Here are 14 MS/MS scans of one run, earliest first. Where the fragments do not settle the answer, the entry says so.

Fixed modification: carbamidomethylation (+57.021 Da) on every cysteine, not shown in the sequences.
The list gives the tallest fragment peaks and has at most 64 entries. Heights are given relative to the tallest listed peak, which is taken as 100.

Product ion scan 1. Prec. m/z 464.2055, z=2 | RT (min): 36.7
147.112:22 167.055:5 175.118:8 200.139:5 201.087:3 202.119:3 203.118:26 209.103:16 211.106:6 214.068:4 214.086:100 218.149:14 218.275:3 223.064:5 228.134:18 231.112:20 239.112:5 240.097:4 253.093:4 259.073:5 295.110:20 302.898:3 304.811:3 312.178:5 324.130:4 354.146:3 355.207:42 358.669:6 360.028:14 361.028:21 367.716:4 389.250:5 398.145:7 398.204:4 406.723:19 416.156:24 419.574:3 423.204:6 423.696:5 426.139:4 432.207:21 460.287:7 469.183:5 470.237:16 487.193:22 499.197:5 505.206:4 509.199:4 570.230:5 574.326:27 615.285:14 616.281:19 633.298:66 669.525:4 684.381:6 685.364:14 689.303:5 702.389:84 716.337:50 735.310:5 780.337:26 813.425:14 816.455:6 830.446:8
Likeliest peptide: FM(ox)YDHAK (confident)
Mods: oxidation on M2
Monoisotopic mass: 926.3956 Da
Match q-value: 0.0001
Order not shown by the fragments: none
Peak assignments: 147.112 (y1), 200.139 (y2-H2O), 218.149 (y2), 231.112 (b2-CH4SO), 295.110 (b2), 324.130 (internal-DHA), 355.207 (y3), 416.156 (internal-YDH), 432.207 (precursor-CH4SO 2+), 470.237 (y4), 487.193 (internal-YDHA), 509.199 (b4-CH4SO), 615.285 (y5-H2O), 633.298 (y5), 716.337 (y6-CH4SO), 780.337 (y6)

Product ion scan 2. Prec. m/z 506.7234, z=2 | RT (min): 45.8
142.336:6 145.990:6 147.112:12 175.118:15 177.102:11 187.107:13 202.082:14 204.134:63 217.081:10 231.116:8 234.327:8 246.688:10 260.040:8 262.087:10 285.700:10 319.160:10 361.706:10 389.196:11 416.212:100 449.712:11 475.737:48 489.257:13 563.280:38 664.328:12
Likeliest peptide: SNM(ox)TFPDGK (confident)
Mods: oxidation on M3
Monoisotopic mass: 1011.4331 Da
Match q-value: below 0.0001
Order not shown by the fragments: S1-N2
Peak assignments: 147.112 (y1), 187.107 (y2-NH3), 202.082 (b2), 204.134 (y2), 262.087 (internal-NM(ox)), 319.160 (y3), 416.212 (y4), 563.280 (y5), 664.328 (y6)

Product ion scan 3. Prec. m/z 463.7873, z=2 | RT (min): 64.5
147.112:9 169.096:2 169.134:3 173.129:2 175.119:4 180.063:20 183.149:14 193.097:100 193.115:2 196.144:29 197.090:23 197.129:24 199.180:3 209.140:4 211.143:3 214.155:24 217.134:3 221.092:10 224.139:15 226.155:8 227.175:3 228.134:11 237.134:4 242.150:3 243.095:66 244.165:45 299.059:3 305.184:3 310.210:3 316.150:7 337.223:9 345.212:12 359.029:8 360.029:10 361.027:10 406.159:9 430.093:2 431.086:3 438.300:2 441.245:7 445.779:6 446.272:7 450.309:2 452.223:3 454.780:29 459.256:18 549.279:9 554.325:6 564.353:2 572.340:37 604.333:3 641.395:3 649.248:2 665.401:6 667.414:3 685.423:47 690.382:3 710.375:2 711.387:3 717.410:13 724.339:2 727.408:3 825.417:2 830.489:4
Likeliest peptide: QIILNTPK (confident)
Mods: none
Monoisotopic mass: 925.5597 Da
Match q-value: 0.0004
Order not shown by the fragments: Q1-I2
Peak assignments: 147.112 (y1), 214.155 (a2), 224.139 (b2-H2O), 226.155 (y2-H2O), 242.150 (b2), 244.165 (y2), 337.223 (b3-H2O), 345.212 (y3), 441.245 (y4-H2O), 450.309 (b4-H2O), 454.780 (precursor-H2O 2+), 459.256 (y4), 554.325 (y5-H2O), 564.353 (b5-H2O), 572.340 (y5), 665.401 (b6-H2O), 667.414 (y6-H2O), 685.423 (y6)

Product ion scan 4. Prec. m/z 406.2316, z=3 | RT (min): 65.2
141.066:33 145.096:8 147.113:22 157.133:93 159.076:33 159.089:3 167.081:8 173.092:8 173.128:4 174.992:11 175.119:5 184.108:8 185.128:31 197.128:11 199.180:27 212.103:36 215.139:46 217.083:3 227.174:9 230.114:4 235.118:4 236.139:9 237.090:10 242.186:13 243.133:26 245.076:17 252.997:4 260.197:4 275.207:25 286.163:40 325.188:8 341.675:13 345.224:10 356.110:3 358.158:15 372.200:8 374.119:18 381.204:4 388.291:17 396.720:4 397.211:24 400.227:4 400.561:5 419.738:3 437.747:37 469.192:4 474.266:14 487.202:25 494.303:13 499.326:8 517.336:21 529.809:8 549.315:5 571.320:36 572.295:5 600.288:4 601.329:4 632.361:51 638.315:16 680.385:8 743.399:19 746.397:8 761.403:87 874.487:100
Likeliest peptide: GTAILEDELKK (confident)
Mods: none
Monoisotopic mass: 1215.6711 Da
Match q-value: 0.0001
Order not shown by the fragments: G1-T2
Peak assignments: 141.066 (b2-H2O), 145.096 (internal-TA-CO), 147.113 (y1), 157.133 (internal-AI-CO), 159.076 (b2), 173.092 (internal-TA), 185.128 (internal-AI), 199.180 (internal-IL-CO), 212.103 (b3-H2O), 215.139 (internal-LE-CO), 217.083 (internal-ED-CO), 227.174 (internal-IL), 230.114 (b3), 242.186 (internal-LK), 243.133 (internal-LE), 245.076 (internal-ED), 275.207 (y2), 325.188 (b4-H2O), 356.110 (internal-EDE-H2O), 358.158 (internal-LED), 372.200 (y6-H2O 2+), 374.119 (internal-EDE), 381.204 (y6 2+), 388.291 (y3), 400.227 (precursor-H2O 3+), 400.561 (precursor-H2O 3+ isotope), 437.747 (y7 2+), 487.202 (internal-LEDE), 499.326 (y4-H2O), 517.336 (y4), 529.809 (y9 2+), 632.361 (y5), 743.399 (y6-H2O), 761.403 (y6), 874.487 (y7)

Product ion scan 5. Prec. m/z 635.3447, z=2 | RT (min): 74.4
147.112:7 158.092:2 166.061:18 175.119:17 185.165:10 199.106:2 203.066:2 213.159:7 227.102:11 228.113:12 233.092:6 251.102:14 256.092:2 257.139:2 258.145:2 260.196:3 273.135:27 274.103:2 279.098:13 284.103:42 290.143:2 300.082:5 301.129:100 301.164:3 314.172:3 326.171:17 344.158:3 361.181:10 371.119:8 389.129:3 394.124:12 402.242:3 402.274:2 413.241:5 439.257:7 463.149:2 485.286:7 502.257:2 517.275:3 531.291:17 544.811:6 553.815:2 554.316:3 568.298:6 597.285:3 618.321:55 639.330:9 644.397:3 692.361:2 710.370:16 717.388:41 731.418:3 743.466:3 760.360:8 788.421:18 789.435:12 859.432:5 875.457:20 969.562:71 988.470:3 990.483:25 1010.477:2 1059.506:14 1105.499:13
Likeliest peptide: YHPEVIEAALK (confident)
Mods: none
Monoisotopic mass: 1268.6765 Da
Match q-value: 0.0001
Order not shown by the fragments: P3-E4, I6-E7
Peak assignments: 147.112 (y1), 260.196 (y2), 273.135 (a2), 301.129 (b2), 314.172 (internal-IEA), 326.171 (internal-PEV), 361.181 (b6-H2O 2+), 402.274 (y4), 413.241 (internal-VIEA), 439.257 (internal-PEVI), 485.286 (y9 2+), 544.811 (y10-H2O 2+), 553.815 (y10 2+), 568.298 (internal-PEVIE), 639.330 (internal-PEVIEA), 644.397 (y6), 743.466 (y7), 969.562 (y9)
Further peaks fit a co-eluting peptide: YDDSAVSGIADR (2+, m/z 634.79): 175.119 (y1), 279.098 (b2), 290.143 (y2), 394.124 (b3), 531.291 (y5), 618.321 (y6), 717.388 (y7), 788.421 (y8), 875.457 (y9), 990.483 (y10)

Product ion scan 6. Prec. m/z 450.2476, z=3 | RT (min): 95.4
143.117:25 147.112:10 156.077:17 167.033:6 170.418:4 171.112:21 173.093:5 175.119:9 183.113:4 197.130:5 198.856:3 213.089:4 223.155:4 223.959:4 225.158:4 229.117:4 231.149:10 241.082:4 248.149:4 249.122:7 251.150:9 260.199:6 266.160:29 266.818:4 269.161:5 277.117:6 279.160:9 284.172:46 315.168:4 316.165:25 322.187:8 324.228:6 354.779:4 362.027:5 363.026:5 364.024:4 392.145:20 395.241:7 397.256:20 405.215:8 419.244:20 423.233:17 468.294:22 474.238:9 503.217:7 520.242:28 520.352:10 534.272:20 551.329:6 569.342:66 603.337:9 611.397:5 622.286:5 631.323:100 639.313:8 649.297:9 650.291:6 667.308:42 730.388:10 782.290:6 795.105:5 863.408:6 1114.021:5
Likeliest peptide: KFEDFLTALHK (confident)
Mods: none
Monoisotopic mass: 1347.7187 Da
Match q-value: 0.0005
Order not shown by the fragments: K1-E3
Peak assignments: 147.112 (y1), 266.160 (y2-H2O), 284.172 (y2), 322.187 (internal-ALH), 392.145 (internal-FED), 397.256 (y3), 405.215 (b3), 423.233 (internal-TALH), 468.294 (y4), 503.217 (b4-NH3), 520.242 (b4), 551.329 (y5-H2O), 569.342 (y5), 639.313 (a5), 649.297 (b5-H2O), 667.308 (b5)

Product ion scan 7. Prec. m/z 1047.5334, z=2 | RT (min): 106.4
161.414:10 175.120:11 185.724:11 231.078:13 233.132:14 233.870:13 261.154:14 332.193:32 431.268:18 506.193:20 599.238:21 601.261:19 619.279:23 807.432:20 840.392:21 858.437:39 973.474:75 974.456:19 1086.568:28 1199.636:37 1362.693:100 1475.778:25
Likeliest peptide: LTEQM(ox)IYLLDQNNAVANK (confident)
Mods: oxidation on M5
Monoisotopic mass: 2093.0463 Da
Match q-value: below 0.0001
Order not shown by the fragments: L1-M5, Q11-A14, N17-K18
Peak assignments: 261.154 (y2), 332.193 (y3), 431.268 (y4), 506.193 (internal-TEQM(ox)), 601.261 (b5-H2O), 619.279 (b5), 858.437 (y8), 973.474 (y9), 1086.568 (y10), 1199.636 (y11), 1362.693 (y12), 1475.778 (y13)

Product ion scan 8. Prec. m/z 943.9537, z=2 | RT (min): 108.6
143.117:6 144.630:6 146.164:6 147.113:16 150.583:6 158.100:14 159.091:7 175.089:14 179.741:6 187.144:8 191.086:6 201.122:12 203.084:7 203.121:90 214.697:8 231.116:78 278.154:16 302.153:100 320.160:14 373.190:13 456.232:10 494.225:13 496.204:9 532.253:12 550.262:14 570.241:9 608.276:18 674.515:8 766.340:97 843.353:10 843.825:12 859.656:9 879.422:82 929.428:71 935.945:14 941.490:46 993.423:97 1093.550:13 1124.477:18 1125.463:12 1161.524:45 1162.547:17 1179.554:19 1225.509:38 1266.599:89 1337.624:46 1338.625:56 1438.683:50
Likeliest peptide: MVAFTASSNVLGTNTDMK (confident)
Mods: none
Monoisotopic mass: 1885.8914 Da
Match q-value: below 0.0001
Order not shown by the fragments: M1-V2, S8-V10, G12-T13, T15-D16
Peak assignments: 147.113 (y1), 203.121 (a2), 231.116 (b2), 278.154 (y2), 302.153 (b3), 320.160 (internal-AFT), 494.225 (y4), 532.253 (b5-H2O), 550.262 (b5), 608.276 (y5), 766.340 (y7), 879.422 (y8), 1162.547 (y11-NH3), 1179.554 (y11), 1266.599 (y12), 1337.624 (y13), 1338.625 (y13 isotope), 1438.683 (y14)

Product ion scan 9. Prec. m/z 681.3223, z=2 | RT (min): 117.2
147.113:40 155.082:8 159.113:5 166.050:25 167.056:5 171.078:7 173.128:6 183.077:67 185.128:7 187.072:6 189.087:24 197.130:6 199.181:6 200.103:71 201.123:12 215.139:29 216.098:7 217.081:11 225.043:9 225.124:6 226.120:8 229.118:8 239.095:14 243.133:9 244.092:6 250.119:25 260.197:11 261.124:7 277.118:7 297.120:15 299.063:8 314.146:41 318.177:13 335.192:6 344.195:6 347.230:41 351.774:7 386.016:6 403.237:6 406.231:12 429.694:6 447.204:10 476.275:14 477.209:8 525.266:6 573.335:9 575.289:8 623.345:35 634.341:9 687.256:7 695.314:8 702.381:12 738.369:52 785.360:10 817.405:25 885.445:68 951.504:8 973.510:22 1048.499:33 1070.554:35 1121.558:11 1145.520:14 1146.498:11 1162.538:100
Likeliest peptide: AQNYFDFESLK (confident)
Mods: none
Monoisotopic mass: 1360.6299 Da
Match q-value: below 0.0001
Order not shown by the fragments: A1-Q2
Peak assignments: 147.113 (y1), 173.128 (internal-SL-CO), 183.077 (b2-NH3), 189.087 (internal-ES-CO), 200.103 (b2), 201.123 (internal-SL), 217.081 (internal-ES), 260.197 (y2), 277.118 (internal-FE), 297.120 (b3-NH3), 314.146 (b3), 347.230 (y3), 476.275 (y4), 477.209 (b4), 623.345 (y5), 738.369 (y6), 885.445 (y7), 1048.499 (y8), 1145.520 (y9-NH3), 1162.538 (y9)

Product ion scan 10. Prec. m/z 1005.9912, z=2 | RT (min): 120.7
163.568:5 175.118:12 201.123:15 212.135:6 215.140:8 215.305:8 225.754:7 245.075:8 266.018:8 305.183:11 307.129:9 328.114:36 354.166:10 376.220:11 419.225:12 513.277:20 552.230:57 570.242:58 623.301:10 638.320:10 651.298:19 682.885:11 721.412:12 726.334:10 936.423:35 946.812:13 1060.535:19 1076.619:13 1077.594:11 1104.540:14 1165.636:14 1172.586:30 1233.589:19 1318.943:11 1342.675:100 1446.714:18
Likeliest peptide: (pyro)-QIEDTVGLDCTGIIHASAK (probable)
Mods: cyclisation to pyroglutamate on the N-terminus
Monoisotopic mass: 2009.9728 Da
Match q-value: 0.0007
Order not shown by the fragments: Q1-E3, D4-T5, D9-I14, S17-K19
Peak assignments: 201.123 (y2-NH3), 245.075 (internal-ED), 305.183 (y3), 354.166 (b3), 376.220 (y4), 513.277 (y5), 552.230 (b5-H2O), 570.242 (b5), 651.298 (b6-H2O), 726.334 (b7), 936.423 (b9-H2O), 1172.586 (y11), 1342.675 (y13)

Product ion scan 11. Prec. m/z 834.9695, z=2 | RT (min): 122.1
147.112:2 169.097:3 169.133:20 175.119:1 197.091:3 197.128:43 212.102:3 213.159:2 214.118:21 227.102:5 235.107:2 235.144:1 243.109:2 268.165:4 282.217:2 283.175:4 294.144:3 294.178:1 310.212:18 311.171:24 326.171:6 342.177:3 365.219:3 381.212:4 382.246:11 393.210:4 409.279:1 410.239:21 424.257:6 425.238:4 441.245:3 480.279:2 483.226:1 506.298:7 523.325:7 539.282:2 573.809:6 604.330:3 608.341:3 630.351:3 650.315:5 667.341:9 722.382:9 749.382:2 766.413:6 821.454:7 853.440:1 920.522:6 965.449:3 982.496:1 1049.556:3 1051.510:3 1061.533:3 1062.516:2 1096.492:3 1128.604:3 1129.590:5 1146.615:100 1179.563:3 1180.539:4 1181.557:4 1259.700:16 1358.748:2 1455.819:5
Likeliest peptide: VNPVIPEVVNQVSFK (confident)
Mods: none
Monoisotopic mass: 1667.9247 Da
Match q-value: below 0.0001
Order not shown by the fragments: V1-N2
Peak assignments: 147.112 (y1), 169.133 (internal-PV-CO), 197.091 (b2-NH3), 197.128 (internal-PV), 212.102 (internal-NP), 213.159 (internal-VI), 214.118 (b2), 227.102 (internal-PE), 235.107 (internal-SF), 243.109 (internal-NQ), 283.175 (a3), 294.144 (b3-NH3), 294.178 (y2), 310.212 (internal-PVI), 311.171 (b3), 326.171 (internal-PEV), 342.177 (internal-VNQ), 381.212 (y3), 382.246 (a4), 393.210 (b4-NH3), 410.239 (b4), 424.257 (internal-NPVI), 425.238 (internal-PEVV), 441.245 (internal-VVNQ), 480.279 (y4), 506.298 (b5-NH3), 523.325 (b5), 539.282 (internal-PEVVN), 573.809 (y10 2+), 608.341 (y5), 630.351 (y11 2+), 667.341 (internal-PEVVNQ), 722.382 (y6), 821.454 (y7), 920.522 (y8), 1049.556 (y9), 1128.604 (y10-H2O), 1129.590 (y10-NH3), 1146.615 (y10), 1259.700 (y11), 1358.748 (y12), 1455.819 (y13)

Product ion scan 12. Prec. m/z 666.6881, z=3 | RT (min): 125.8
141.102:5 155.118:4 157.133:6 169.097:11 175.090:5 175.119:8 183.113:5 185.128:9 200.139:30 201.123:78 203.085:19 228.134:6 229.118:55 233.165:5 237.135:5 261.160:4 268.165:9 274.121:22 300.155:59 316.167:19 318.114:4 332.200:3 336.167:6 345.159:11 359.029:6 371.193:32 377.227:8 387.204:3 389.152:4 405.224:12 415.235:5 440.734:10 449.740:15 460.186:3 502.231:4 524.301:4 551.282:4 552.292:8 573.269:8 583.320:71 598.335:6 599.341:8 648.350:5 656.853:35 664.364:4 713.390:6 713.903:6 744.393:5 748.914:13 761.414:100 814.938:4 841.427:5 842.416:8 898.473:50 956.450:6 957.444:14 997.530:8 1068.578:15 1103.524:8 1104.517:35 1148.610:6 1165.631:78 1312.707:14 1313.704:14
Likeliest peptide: DIAAMAIFPAVHPLTSTSR (confident)
Mods: none
Monoisotopic mass: 1997.0404 Da
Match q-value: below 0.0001
Order not shown by the fragments: D1-I2, A10-V11, T15-S18
Peak assignments: 141.102 (internal-PA-CO), 157.133 (internal-IA-CO), 169.097 (internal-PA), 175.090 (internal-AM-CO), 175.119 (y1), 185.128 (internal-IA), 201.123 (a2), 203.085 (internal-AM), 229.118 (b2), 233.165 (internal-IF-CO), 237.135 (internal-VH), 261.160 (internal-IF), 268.165 (internal-PAV), 274.121 (internal-AAM), 300.155 (b3), 316.167 (internal-MAI), 345.159 (internal-AAMA), 371.193 (b4), 387.204 (internal-IAAM), 405.224 (internal-PAVH), 415.235 (internal-FPAV), 440.734 (y8-H2O 2+), 449.740 (y8 2+), 502.231 (b5), 551.282 (y5), 573.269 (b6), 583.320 (y11 2+), 656.853 (y12 2+), 664.364 (y6), 713.390 (y13 2+), 744.393 (y7-NH3), 748.914 (y14 2+), 761.414 (y7), 898.473 (y8), 1068.578 (y10), 1148.610 (y11-NH3), 1165.631 (y11), 1312.707 (y12), 1313.704 (y12 isotope)

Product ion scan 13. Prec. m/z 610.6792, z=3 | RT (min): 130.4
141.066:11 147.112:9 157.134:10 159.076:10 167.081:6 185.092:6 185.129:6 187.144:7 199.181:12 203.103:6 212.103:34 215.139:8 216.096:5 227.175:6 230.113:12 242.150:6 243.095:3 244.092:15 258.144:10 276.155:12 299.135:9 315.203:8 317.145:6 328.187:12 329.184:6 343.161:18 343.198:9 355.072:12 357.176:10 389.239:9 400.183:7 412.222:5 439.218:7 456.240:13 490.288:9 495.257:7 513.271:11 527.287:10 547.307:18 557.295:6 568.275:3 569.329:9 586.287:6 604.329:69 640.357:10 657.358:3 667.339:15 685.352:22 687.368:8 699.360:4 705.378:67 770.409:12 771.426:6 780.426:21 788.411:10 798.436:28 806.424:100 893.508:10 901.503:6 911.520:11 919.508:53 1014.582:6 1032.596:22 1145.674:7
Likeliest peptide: GTAIQDVIIITTGGTIEK (confident)
Mods: none
Monoisotopic mass: 1829.0146 Da
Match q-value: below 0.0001
Order not shown by the fragments: G1-T2, Q5-D6
Peak assignments: 141.066 (b2-H2O), 147.112 (y1), 157.134 (internal-AI-CO), 159.076 (b2), 185.092 (internal-TT-H2O), 185.129 (internal-AI), 187.144 (internal-IT-CO), 199.181 (internal-II-CO), 203.103 (internal-TT), 212.103 (b3-H2O), 215.139 (internal-IT), 216.096 (internal-TGG), 227.175 (internal-II), 230.113 (b3), 242.150 (internal-IQ), 244.092 (internal-QD), 258.144 (y2-H2O), 276.155 (y2), 315.203 (a4), 317.145 (internal-TTGG), 328.187 (internal-DVI), 329.184 (internal-GGTI), 343.161 (internal-QDV), 343.198 (b4), 357.176 (internal-IQD), 389.239 (y3), 490.288 (y4), 547.307 (y5), 568.275 (b6-H2O), 586.287 (b6), 604.329 (y6), 657.358 (a7), 667.339 (b7-H2O), 685.352 (b7), 687.368 (y7-H2O), 705.378 (y7), 780.426 (b8-H2O), 788.411 (y8-H2O), 798.436 (b8), 806.424 (y8), 893.508 (b9-H2O), 901.503 (y9-H2O), 911.520 (b9), 919.508 (y9), 1014.582 (y10-H2O), 1032.596 (y10), 1145.674 (y11)

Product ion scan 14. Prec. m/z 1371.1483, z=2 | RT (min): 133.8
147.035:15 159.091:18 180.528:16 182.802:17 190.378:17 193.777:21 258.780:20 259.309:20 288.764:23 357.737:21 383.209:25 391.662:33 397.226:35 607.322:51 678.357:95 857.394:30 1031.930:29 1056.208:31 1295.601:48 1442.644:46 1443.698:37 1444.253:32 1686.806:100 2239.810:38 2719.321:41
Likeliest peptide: LPWVSQDDNPFFGTGSISDAPYTAR (possible)
Peak assignments: 159.091 (imm(W)), 383.209 (internal-PWV), 397.226 (b3), 607.322 (y5), 678.357 (y6), 1295.601 (y13), 1686.806 (y16)

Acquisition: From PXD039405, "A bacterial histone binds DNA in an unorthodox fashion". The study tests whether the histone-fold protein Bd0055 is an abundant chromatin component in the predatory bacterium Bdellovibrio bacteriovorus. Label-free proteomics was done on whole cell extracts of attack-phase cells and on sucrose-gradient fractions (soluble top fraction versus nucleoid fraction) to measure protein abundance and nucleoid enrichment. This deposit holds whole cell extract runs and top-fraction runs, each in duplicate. Conditions of this sample: organism: Bdellovibrio bacteriovorus; material: cells; extract: whole cell extract; method: Q Exactive, HCD, 120 min gradient. Protein digestion was performed with trypsin. Tandem mass spectra were obtained by HCD.